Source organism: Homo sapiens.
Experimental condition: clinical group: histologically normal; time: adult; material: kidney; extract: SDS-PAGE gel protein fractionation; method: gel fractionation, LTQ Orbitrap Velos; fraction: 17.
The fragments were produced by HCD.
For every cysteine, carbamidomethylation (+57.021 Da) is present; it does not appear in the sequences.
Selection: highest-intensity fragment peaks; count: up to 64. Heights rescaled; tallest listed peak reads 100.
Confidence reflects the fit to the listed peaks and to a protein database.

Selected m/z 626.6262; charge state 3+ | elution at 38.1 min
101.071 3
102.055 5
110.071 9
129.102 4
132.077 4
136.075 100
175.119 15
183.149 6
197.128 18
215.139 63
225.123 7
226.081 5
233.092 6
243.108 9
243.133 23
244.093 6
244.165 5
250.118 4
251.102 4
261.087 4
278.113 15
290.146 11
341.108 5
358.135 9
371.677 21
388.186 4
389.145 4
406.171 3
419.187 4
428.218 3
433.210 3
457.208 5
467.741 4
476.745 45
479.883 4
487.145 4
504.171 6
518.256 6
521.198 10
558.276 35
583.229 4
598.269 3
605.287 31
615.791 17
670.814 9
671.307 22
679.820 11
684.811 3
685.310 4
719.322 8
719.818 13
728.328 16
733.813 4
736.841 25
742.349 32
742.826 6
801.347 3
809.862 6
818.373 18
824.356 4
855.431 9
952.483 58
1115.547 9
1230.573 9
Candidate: ELYNQDYPIHSVEDR
Probability correct: 99%
Chemical formula: C82H120N22O29
Theoretical neutral mass: 1876.8592 Da
Precursor mass error: -1.3 ppm
Explained intensity: 83%
Bonds covered: 13 of 14
Protein match: Glycine amidinotransferase, mitochondrial (GATM, P50440)
Protein positions: 221-235
Taxon: Homo sapiens
Stretches of unproven order: E1-L2
Matched peaks: y1 175.119, y2 290.146, y3 419.187, y4 518.256, y5 605.287, y6 742.349, y6^2 371.677, y7 855.431, y7^2 428.218, y8 952.483, y8^2 476.745, y9 1115.547, y9^2 558.276, y10 1230.573, y10^2 615.791, y11^2 679.820, y12^2 736.841, y13^2 818.373, b2 243.133, y8-18^2 467.741, y11-18^2 670.814, y11-17^2 671.307, y12-17^2 728.328, y13-17^2 809.862, b2-18 225.123, b3-18 388.186, a1 102.055, a2 215.139, internal NQ 243.108, internal QD 244.093, internal YN-28 250.118, internal YN 278.113, internal NQD 358.135, internal YNQ 406.171, internal YNQD 521.198, Imm-Q 101.071, Imm-H 110.071, Imm-Y 136.075